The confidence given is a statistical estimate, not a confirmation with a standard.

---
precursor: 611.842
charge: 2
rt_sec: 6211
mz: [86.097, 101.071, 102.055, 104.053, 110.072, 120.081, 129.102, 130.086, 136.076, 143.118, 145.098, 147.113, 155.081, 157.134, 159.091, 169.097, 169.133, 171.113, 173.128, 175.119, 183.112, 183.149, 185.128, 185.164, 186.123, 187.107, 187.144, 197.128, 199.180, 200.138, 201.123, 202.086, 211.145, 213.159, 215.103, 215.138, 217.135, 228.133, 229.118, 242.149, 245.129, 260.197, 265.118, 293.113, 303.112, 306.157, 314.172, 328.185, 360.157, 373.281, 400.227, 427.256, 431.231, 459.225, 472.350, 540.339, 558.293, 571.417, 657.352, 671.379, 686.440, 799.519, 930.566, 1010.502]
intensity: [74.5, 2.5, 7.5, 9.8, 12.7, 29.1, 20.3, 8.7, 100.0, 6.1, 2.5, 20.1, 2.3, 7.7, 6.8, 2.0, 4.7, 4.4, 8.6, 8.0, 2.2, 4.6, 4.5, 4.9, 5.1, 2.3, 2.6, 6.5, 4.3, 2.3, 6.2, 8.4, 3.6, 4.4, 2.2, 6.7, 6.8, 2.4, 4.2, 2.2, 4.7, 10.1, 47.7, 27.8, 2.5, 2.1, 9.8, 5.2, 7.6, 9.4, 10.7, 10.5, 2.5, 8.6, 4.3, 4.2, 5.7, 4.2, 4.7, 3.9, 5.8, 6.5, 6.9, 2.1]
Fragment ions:
86.097	imm(L/I)
102.055	imm(E)
104.053	imm(M)
129.102	y1-H2O
130.086	y1-NH3
136.076	imm(Y)
147.113	y1
185.164	internal VL-CO
187.107	internal DV-CO
201.123	internal LD-CO
213.159	internal VL
215.103	internal DV
229.118	internal LD
260.197	y2
265.118	a2
293.113	b2
314.172	internal DVV
328.185	internal LDV
360.157	internal MLD
373.281	y3
427.256	internal LDVV
459.225	internal MLDV
472.350	y4
571.417	y5
686.440	y6
799.519	y7
930.566	y8
Best candidate: YEMLDVVLIK
ID confidence: confident
Mods: none
Elemental formula: C57H95N11O16S
Monoisotopic mass: 1221.6679 Da
Intensity explained: 68%
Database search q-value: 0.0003
Residues the ladder does not order: Y1-E2

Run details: Sample details: organism: human gut metagenome; material: feces. Digestion was done with trypsin. Recorded on Q Exactive HF.